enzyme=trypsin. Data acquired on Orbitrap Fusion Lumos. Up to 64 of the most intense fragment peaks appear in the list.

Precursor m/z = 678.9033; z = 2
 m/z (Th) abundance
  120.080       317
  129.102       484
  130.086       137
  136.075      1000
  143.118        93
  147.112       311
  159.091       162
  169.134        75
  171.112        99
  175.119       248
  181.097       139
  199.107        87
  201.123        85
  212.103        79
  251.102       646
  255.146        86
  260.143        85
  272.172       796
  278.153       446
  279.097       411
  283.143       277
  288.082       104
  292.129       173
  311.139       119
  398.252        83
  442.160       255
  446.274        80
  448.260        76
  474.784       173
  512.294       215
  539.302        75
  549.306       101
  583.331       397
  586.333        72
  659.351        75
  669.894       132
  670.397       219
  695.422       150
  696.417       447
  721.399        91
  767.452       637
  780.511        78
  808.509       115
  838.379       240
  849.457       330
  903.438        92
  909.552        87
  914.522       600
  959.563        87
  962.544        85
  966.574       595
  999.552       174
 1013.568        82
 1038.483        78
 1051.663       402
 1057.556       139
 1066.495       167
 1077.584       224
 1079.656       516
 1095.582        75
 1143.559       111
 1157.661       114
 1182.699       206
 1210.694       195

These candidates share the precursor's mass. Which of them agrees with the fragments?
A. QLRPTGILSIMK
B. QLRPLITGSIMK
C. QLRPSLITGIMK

Final answer: C, QLRPSLITGIMK. Matches among the b and y ions: 7 for A, 7 for B and 12 for C.

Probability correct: 99%
Ion assignments: 129.102 = y1-H2O+ | 130.086 = y1-NH3+ | 147.112 = y1+ | 260.143 = y2-H2O+ | 278.153 = y2+ | 398.252 = b3+ | 446.274 = b8-H2O++ | 448.260 = y4+ | 474.784 = b9-H2O++ | 549.306 = y5+ | 669.894 = precursor-H2O++ | 670.397 = precursor-NH3++ | 695.422 = b6+ | 780.511 = a7+ | 808.509 = b7+ | 909.552 = b8+ | 959.563 = y9+ | 966.574 = b9+ | 1051.663 = a10+ | 1079.656 = b10+ | 1182.699 = a11+ | 1210.694 = b11+